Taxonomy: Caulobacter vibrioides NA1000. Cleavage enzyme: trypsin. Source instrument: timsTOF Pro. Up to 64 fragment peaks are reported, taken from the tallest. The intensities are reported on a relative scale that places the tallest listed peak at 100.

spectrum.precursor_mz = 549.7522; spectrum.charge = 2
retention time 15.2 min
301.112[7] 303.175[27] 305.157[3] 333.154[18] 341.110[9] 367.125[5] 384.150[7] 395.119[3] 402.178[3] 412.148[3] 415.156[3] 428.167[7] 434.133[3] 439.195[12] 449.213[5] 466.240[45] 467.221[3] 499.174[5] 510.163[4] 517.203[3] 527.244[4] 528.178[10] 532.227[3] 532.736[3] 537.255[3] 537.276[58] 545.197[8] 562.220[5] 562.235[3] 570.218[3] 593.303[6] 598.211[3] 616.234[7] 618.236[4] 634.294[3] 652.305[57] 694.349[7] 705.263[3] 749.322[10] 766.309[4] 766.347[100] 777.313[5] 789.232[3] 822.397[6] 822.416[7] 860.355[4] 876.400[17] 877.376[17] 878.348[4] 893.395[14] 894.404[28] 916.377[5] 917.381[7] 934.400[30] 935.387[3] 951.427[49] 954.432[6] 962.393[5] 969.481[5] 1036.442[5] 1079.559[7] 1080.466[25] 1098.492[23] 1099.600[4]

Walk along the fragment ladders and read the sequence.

The precursor at m/z 549.7522 with charge 2+ has a neutral mass of 1097.490 Da.

For the y series, read from the C-terminus and start from water plus a proton (19.018):
y(n) 303.175: +284.157 = perhaps Q + R (order unknown)
y(n) 466.240: +163.065 = Y
y(n) 537.276: +71.036 = A
y(n) 652.305: +115.029 = D
y(n) 766.347: +114.042 = N
y(n) 894.404: +128.057 = Q
y(n) 951.427: +57.023 = G
From the end of the y ladder to the whole peptide (MH+): 147.07 = F

Start at 1.007 (a proton) and follow the b series from the N-terminus:
b(n) 333.154: +332.147 = a gap, left open
b(n) 562.220: +229.066 = perhaps D + N (order unknown)

Together the steps give FGQNDAY(284.157 Da), with each open stretch written as its mass.

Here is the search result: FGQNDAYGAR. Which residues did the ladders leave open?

284.157 Da is GAR, whose residues add up to 284.160.
The peptide's calculated mass is 1097.489 Da.

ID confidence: near certain, 99%
Annotated peaks: y(3) 303.175, y(4) 466.240, y(5) 537.276, y(6) 652.305, y(7) 766.347, y(8) 894.404, y(9) 951.427, b(3) 333.154, b(5) 562.220, y(4)-NH3 449.213, y(6)-H2O 634.294, y(7)-NH3 749.322, y(8)-H2O 876.400, y(8)-NH3 877.376, y(8)-NH3²⁺ 439.195, y(9)-NH3 934.400, b(5)-NH3 545.197, b(6)-NH3 616.234, a(3) 305.157, precursor 1098.492, internal-NDA 301.112, internal-GQND 415.156